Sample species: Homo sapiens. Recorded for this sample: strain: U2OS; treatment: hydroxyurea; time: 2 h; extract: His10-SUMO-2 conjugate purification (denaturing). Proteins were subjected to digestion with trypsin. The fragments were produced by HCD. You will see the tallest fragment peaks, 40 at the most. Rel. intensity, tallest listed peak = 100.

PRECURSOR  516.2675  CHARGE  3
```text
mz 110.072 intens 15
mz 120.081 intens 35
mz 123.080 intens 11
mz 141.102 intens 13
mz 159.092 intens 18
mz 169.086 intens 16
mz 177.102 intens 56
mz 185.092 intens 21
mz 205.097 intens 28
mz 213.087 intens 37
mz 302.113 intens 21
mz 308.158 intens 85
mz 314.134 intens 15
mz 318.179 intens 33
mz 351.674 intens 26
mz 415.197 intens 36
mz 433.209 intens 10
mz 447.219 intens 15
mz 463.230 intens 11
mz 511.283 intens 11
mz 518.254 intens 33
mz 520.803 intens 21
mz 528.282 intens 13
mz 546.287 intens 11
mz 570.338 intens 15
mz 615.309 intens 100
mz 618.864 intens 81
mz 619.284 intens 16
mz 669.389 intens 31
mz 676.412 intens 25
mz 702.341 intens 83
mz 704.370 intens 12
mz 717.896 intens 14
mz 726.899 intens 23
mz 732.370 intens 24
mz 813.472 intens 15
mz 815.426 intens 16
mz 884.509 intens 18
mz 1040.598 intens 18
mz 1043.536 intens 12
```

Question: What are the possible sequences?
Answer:
  GFIWDLISPAENGK, 99%

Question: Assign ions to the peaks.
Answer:
imm. F 120.081
imm. W 159.092
a2 177.102
SP internal 185.092
b2 205.097
WD internal 302.113
y6++ 308.158
b3 318.179
y7++ 351.674
IWD internal 415.197
y4 447.219
y5 518.254
IWDL internal 528.282
y6 615.309
b5 619.284
y7 702.341
b6 732.370
y8 815.426
y10 1043.536

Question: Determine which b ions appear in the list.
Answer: b2, b3, b5 and b6.

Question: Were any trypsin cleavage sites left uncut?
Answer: No.

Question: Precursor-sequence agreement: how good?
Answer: Referenced to the computed m/z of 516.2682, the error is -1.3 ppm.